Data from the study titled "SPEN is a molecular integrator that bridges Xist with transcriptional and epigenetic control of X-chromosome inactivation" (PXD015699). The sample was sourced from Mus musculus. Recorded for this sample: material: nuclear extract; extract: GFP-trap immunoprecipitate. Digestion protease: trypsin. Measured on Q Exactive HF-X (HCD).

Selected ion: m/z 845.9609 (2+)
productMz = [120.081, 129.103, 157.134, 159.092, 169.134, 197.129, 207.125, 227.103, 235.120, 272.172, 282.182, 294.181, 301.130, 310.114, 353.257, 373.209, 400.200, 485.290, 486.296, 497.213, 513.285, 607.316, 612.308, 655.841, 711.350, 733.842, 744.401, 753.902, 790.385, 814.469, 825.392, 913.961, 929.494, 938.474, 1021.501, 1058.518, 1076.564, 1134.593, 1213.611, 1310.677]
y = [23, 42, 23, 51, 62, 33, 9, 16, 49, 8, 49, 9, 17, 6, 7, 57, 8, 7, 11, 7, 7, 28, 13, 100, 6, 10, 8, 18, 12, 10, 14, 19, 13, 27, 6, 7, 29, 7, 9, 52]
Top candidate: ALPVPHFDTINLPEK, probability 0.99
Precursor mass error: -1.0 ppm
Matched intensity: 73%
Bonds covered: 9 of 14
Protein's organism: Mus musculus
Observed mass: 1689.907 Da
Residues the ladder does not order: A1-L2, T9-N11, P13-K15
Peak identities: 373.209 = y3 +PEK, 486.296 = y4 +L, 814.469 = y7 +TIN, 929.494 = y8 +D, 1076.564 = y9 +F, 607.316 = y10^2 +H, 1310.677 = y11 +P, 655.841 = y11^2, 753.902 = y13^2 +PV, 282.182 = b3 +ALP, 129.103 = y1-H2O, 157.134 = a2, 169.134 = internal PV-CO, 197.129 = internal PV, 207.125 = internal PH-CO, 227.103 = internal PE, 235.120 = internal PH, 294.181 = internal PVP, 497.213 = internal PHFD, 711.350 = internal PHFDTI, 120.081 = immonium F